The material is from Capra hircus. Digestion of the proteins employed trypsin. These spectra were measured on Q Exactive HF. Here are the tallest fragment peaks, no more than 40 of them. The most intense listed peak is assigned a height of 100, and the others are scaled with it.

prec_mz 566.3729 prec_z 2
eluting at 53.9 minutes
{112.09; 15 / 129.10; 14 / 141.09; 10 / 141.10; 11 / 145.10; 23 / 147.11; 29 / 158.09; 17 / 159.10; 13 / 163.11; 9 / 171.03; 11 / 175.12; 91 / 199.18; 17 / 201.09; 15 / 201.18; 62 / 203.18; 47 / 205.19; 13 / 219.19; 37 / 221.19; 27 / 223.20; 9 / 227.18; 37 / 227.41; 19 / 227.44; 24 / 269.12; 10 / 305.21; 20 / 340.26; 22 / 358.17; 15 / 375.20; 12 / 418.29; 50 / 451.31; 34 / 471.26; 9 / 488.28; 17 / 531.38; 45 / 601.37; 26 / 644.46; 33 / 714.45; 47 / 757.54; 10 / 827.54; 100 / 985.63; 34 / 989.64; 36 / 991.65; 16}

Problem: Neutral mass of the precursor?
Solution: Computed: 1130.731 Da. Method: (m/z − 1.00728) × 2.

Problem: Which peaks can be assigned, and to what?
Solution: {"175.12": "y1", "375.20": "y3", "488.28": "y4", "601.37": "y5", "714.45": "y6", "418.29": "b1", "531.38": "b2", "644.46": "b3", "757.54": "b4", "158.09": "y1-NH3", "358.17": "y3-NH3", "471.26": "y4-NH3", "340.26": "LLL internal", "112.09": "imm. R-NH3", "305.21": "tag ion"}

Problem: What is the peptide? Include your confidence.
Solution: (itraq8)-LLLLAER [95%]

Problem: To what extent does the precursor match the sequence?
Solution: The deviation from the calculated m/z of 566.3738 is -1.5 ppm.